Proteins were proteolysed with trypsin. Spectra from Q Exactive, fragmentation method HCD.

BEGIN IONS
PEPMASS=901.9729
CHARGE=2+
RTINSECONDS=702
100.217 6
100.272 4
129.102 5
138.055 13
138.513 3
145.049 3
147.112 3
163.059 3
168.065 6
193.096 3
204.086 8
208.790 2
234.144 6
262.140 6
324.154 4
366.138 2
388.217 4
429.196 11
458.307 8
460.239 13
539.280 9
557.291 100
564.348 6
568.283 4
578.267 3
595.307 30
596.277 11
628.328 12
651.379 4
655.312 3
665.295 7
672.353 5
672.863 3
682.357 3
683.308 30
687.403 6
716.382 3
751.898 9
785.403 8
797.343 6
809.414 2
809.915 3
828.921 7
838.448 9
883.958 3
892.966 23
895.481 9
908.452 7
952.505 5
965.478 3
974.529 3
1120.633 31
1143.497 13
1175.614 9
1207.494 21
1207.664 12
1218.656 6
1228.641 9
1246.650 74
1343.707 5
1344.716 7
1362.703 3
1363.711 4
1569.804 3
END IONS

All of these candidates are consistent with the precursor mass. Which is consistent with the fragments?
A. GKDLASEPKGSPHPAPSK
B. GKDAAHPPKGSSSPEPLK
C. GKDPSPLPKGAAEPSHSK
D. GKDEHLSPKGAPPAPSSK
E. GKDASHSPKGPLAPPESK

Select E (GKDASHSPKGPLAPPESK).

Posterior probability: 0.99
Matched peaks: y1-H2O = 129.10 | y1 = 147.11 | y2 = 234.14 | PPE internal = 324.15 | y4 = 460.24 | y5-H2O = 539.28 | y5 = 557.29 | PKGPLA internal = 564.35 | a6 = 568.28 | b6-H2O = 578.27 | b6 = 596.28 | y6 = 628.33 | a7 = 655.31 | b7-H2O = 665.30 | b14 2+ = 672.35 | y13 2+ = 672.86 | b7 = 683.31 | y14 2+ = 716.38 | y15 2+ = 751.90 | b16 2+ = 785.40 | y16 2+ = 809.41 | y16 2+ iso1 = 809.92 | b17 2+ = 828.92 | prec-H2O 2+ = 892.97 | y9 = 895.48 | b9 = 908.45 | b10 = 965.48 | y11 = 1120.63 | b12 = 1175.61 | y12 = 1207.66 | a13 = 1218.66 | b13-H2O = 1228.64 | b13 = 1246.65 | b14 = 1343.71 | y13 = 1344.72 | b16 = 1569.80